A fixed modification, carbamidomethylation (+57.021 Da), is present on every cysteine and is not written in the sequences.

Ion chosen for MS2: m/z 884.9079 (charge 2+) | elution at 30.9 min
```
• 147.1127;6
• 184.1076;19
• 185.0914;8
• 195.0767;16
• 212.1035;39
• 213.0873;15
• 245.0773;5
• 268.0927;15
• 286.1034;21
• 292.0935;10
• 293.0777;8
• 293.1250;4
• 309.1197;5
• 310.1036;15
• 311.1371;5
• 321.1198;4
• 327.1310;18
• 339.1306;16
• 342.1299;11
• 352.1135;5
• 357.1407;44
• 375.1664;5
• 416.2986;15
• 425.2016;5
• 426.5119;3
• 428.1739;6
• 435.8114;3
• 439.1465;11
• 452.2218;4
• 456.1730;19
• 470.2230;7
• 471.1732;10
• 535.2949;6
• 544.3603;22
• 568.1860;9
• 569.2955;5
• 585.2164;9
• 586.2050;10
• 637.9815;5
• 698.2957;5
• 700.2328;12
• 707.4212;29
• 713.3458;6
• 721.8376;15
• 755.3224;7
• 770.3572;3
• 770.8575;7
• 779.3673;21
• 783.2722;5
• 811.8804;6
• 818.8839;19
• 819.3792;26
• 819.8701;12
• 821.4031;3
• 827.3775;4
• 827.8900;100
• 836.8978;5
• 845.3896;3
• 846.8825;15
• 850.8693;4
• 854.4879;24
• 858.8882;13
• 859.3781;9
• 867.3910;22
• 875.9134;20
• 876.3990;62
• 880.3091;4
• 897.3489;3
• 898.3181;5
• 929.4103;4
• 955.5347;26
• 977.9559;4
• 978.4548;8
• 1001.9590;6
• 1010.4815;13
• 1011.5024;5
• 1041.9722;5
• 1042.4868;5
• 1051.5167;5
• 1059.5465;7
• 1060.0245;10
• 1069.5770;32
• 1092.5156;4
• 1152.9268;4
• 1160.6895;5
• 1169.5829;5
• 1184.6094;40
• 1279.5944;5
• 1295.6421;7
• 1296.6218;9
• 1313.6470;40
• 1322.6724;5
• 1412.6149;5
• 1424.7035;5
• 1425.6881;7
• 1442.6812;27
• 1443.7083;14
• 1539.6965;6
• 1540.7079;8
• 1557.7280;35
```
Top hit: NPDEEDNTFYQRLK
Estimated confidence: 99%
Chemical formula: C76H113N21O28 | Precursor mass error: -2.9 ppm | Backbone bonds with an ion: 13 of 13 | Protein match: Latexin (LXN, Q9BS40) | Observed mass: 1767.801 Da
Fragment annotation:
* 147.1127 = y1 +K
* 416.2986 = y3 +RL
* 544.3603 = y4 +Q
* 707.4212 = y5 +Y
* 854.4879 = y6 +F
* 955.5347 = y7 +T
* 1069.5770 = y8 +N
* 535.2949 = y8^2
* 1184.6094 = y9 +D
* 1313.6470 = y10 +E
* 1442.6812 = y11 +E
* 1557.7280 = y12 +D
* 779.3673 = y12^2
* 827.8900 = y13^2 +P
* 212.1035 = b2 +NP
* 327.1310 = b3 +D
* 456.1730 = b4 +E
* 585.2164 = b5 +E
* 700.2328 = b6 +D
* 755.3224 = b12^2
* 1295.6421 = y10-H2O
* 1296.6218 = y10-NH3
* 1424.7035 = y11-H2O
* 1425.6881 = y11-NH3
* 713.3458 = y11-NH3^2
* 1539.6965 = y12-H2O
* 1540.7079 = y12-NH3
* 770.3572 = y12-H2O^2
* 770.8575 = y12-NH3^2
* 818.8839 = y13-H2O^2
* 819.3792 = y13-NH3^2
* 195.0767 = b2-NH3
* 309.1197 = b3-H2O
* 310.1036 = b3-NH3
* 439.1465 = b4-NH3
* 568.1860 = b5-NH3
* 898.3181 = b8-NH3
* 184.1076 = a2
* 875.9134 = precursor-H2O^2
* 876.3990 = precursor-NH3^2
* 185.0914 = PD-CO internal
* 213.0873 = PD internal
* 245.0773 = DE internal
* 311.1371 = FY internal
* 342.1299 = PDE internal
* 471.1732 = PDEE internal

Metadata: The origin of the sample is Homo sapiens. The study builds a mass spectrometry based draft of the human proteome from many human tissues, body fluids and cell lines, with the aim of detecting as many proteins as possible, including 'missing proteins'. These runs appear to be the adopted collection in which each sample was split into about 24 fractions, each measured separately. Protease: trypsin. Fragmentation was carried out by HCD.